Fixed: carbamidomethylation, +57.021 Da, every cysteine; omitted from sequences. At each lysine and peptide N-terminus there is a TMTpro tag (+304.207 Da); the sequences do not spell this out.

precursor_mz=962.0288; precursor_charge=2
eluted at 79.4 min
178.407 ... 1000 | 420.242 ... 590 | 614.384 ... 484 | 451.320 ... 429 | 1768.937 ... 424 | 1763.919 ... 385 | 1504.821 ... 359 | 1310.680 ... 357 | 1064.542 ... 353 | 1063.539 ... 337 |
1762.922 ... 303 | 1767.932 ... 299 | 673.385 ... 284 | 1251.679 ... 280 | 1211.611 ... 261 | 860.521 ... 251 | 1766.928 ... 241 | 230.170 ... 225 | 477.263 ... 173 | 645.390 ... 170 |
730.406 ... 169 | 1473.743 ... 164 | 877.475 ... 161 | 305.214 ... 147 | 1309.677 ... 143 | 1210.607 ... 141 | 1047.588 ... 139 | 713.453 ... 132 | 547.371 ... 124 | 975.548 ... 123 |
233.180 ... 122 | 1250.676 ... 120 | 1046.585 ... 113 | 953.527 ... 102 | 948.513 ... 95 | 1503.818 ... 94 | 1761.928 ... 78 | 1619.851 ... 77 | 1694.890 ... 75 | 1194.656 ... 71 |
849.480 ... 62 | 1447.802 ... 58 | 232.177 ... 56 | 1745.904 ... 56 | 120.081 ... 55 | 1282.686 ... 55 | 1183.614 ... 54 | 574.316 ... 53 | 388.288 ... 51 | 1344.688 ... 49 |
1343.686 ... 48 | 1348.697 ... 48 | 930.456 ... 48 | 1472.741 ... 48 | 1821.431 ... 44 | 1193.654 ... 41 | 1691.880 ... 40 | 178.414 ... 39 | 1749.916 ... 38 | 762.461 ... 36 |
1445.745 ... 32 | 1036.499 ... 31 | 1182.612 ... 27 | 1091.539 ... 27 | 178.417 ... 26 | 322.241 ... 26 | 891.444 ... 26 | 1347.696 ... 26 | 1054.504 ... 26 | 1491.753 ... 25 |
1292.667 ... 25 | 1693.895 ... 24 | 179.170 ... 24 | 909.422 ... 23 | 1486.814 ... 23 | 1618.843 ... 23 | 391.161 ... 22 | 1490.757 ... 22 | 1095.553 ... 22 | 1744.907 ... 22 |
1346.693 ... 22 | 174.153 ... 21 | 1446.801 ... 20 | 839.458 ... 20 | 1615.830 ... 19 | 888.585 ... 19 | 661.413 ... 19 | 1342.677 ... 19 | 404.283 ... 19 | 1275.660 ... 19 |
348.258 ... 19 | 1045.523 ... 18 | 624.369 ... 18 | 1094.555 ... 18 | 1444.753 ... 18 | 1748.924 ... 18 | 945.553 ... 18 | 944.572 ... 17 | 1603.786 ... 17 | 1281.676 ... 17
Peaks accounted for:
y1: 451.320
y2: 614.384
y3: 713.453
y4: 860.521
y5: 975.548
y6: 1046.585
y7: 1193.654
y8: 1250.676
y10: 1446.801
y11: 1503.818
b1: 420.242
b2: 477.263
b3: 574.316
b4: 673.385
b5: 730.406
b6: 877.475
b7: 948.513
b8: 1063.539
b9: 1210.607
b10: 1309.677
b11: 1472.741
b8-18: 1045.523
a4: 645.390
a6: 849.480
a9: 1182.612
a10: 1281.676
a11: 1444.753
int(GFAD): 391.161
immonium F: 120.081
whole tag: 305.214
y6 M+1: 1047.588
b8 M+1: 1064.542
Best hit: DGPVGFADFVYK [very high]
Modified residues: only the fixed ones
Molecular formula: C79[13C]14H137N15[15N]4O24
Mass error: -0.2 ppm
Protein: Exportin-T (XPOT, O43592)
Species: Homo sapiens
Stretches of unproven order: none

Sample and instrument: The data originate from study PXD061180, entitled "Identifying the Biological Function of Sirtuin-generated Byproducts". Species sampled: Homo sapiens. Recorded for this sample: strain: HCT116; material: cell lysate; extract: soluble fraction after 48-58 °C heat gradient; multiplexed treatments: water control, O-acetyl-ADP-ribose, ADP-ribose, nicotinamide, NAD, AMP (1 mM each). The digesting enzyme was trypsin. Measured on Orbitrap Fusion Lumos (HCD).